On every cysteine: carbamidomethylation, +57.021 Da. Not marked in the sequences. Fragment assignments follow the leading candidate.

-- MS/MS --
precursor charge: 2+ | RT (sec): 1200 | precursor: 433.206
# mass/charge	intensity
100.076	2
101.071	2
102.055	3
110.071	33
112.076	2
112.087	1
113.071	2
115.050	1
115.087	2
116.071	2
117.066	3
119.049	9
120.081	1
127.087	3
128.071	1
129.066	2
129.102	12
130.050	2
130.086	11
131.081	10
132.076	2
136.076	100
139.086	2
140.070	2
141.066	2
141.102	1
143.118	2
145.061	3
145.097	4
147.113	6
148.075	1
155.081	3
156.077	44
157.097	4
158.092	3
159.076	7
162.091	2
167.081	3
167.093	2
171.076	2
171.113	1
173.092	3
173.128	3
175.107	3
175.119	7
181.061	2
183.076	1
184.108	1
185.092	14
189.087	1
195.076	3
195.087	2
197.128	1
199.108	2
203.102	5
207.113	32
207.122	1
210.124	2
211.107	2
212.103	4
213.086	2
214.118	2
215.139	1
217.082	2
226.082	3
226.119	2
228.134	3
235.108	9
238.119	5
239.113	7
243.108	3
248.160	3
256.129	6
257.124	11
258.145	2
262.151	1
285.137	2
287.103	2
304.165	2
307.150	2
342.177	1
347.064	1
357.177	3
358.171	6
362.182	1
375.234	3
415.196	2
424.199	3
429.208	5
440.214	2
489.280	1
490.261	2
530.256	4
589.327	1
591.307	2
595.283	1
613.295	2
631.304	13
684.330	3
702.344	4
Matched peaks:
  136.076 imm. Y
  156.077 y1
  110.071 imm. H
  207.113 a2
  185.092 internal TT-H2O
  631.304 y6
  257.124 y2
  235.108 b2
  239.113 y2-H2O
  358.171 y3
  429.208 y4
  203.102 internal TT
  145.097 internal AT-CO
  530.256 y5
  702.344 y7
  173.092 internal AT
  424.199 precursor-H2O²⁺
  175.107 internal TT-CO
  155.081 internal AT-H2O
  684.330 y7-H2O
  307.150 y6-H2O²⁺
  613.295 y6-H2O
Assignment: YATTATTH
Confidence: secure
Formula: C37H56N10O14; Theoretical neutral mass: 864.3977 Da; Matched intensity: 59%; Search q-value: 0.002; Precursor neutral mass: 864.397 Da; Specificity: one end was not made by the enzyme

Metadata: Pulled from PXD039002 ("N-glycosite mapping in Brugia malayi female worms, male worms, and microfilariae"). Sample source (organism): Brugia malayi. Sample conditions: material: microfilariae; time: microfilariae; treatment: PNGase F deglycosylation in 18O water; extract: total tryptic peptides (no enrichment). For digestion, trypsin was used. The peptide ions were fragmented by HCD; the mass spectrometer was Q Exactive.